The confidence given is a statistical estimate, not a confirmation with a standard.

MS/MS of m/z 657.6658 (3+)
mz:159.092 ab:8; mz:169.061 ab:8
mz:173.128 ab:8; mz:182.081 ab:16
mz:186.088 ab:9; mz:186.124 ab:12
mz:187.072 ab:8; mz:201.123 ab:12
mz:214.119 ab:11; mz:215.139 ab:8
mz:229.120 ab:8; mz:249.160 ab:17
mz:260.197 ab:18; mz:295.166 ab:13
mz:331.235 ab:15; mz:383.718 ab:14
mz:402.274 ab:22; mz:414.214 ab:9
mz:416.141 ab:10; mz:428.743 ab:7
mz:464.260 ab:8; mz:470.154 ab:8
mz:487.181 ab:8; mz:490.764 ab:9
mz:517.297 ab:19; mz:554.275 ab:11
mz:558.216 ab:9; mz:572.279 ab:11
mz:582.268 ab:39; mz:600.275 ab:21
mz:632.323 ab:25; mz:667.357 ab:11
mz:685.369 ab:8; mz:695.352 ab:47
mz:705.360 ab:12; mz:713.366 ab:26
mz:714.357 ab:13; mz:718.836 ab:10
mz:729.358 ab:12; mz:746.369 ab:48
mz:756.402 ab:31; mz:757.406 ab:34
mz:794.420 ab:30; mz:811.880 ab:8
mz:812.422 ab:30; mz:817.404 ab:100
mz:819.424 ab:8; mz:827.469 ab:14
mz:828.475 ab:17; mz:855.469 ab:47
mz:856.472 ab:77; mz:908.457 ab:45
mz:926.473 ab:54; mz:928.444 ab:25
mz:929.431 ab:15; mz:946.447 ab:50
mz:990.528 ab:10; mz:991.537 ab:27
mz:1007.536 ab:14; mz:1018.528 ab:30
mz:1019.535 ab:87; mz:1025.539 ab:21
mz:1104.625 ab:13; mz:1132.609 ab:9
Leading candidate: EGLYHIVNVEANDDAALK (near certain, 99%)
Mods: none
Molecular formula: C86H135N23O30
Monoisotopic mass: 1969.9745 Da
Error: +0.5 ppm
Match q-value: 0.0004
Taxon: Streptococcus pneumoniae
Precursor neutral mass: 1969.976 Da
Order not shown by the fragments: E1-G2, L3-H5, L17-K18
Peak identities: b(2)-H2O 169.06, int. AN 186.09, int. VN-CO 186.12, b(2) 187.07, int. VE-CO 201.12, int. VN 214.12, int. VE 229.12, y(2) 260.20, y(3) 331.24, y(4) 402.27, int. LYH 414.21, int. ANDD 416.14, int. HIVN 464.26, y(5) 517.30, a(5) 572.28, b(5)-H2O 582.27, b(5) 600.28, y(6) 632.32, a(6) 685.37, b(6)-H2O 695.35, b(6) 713.37, b(13)-H2O++ 718.84, y(7) 746.37, b(7)-H2O 794.42, b(15)-H2O++ 811.88, b(7) 812.42, y(8) 817.40, b(8)-H2O 908.46, b(8) 926.47, y(9)-H2O 928.44, y(9)-NH3 929.43, y(9) 946.45, b(9)-H2O 1007.54, b(9) 1025.54

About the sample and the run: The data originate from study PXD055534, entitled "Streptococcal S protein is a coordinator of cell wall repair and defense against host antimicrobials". The specimen is from Streptococcus pneumoniae D39. Recorded for this sample: strain: D39; material: cell lysate; medium: C+Y medium; time: exponential phase (OD600 0.2); extract: GFP-Trap pull-down. Protease used: trypsin. Data were collected on Orbitrap Exploris 480.